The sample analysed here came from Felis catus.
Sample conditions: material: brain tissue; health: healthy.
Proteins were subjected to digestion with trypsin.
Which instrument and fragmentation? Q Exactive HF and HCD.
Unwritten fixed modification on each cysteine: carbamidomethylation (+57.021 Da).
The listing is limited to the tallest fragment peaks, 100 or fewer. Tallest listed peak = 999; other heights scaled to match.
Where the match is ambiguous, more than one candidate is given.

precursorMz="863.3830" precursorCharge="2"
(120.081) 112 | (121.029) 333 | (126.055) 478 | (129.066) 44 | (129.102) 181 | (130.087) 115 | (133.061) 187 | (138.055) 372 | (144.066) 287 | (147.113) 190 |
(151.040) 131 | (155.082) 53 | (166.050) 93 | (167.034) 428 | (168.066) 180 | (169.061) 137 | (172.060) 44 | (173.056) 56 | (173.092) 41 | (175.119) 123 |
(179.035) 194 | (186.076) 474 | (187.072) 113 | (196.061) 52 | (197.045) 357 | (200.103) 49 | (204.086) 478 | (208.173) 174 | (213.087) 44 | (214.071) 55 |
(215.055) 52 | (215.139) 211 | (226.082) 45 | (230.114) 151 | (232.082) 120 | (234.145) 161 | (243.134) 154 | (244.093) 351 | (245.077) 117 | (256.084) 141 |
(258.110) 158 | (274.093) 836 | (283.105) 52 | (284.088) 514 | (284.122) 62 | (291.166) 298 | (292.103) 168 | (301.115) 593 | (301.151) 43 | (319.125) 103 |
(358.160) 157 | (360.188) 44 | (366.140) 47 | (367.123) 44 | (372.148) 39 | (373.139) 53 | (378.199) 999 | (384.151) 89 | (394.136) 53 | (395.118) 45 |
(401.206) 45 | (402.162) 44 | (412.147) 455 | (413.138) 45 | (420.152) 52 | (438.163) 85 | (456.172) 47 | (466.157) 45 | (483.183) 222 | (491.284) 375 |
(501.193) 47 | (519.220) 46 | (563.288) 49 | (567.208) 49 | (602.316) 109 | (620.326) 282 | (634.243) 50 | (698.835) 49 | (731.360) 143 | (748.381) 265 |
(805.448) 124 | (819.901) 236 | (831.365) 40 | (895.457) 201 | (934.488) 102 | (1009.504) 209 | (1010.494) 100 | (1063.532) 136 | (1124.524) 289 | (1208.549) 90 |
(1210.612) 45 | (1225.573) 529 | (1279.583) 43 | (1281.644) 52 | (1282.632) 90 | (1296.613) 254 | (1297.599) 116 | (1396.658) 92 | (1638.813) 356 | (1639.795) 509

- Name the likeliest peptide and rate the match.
  EGDQATDNFQEISGSK
Confidence: 99%

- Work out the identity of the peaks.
  120.081: F immonium, 129.102: y1-H2O, 130.087: y1-NH3, 147.113: y1, 169.061: b2-H2O, 187.072: b2, 234.145: y2, 284.088: b3-H2O, 291.166: y3, 301.115: int. GDQ, 301.151: int. QAT, 360.188: y4-H2O, 378.199: y4, 402.162: int. ATDN, 412.147: b4-H2O, 483.183: b5-H2O, 491.284: y5, 501.193: b5, 519.220: int. NFQE, 602.316: y6-H2O, 620.326: y6, 731.360: y7-NH3, 748.381: y7, 895.457: y8, 1009.504: y9, 1124.524: y10, 1208.549: y11-NH3, 1225.573: y11, 1279.583: y12-NH3, 1296.613: y12

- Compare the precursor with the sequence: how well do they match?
  Error +1.5 ppm vs. calculated m/z 863.3817.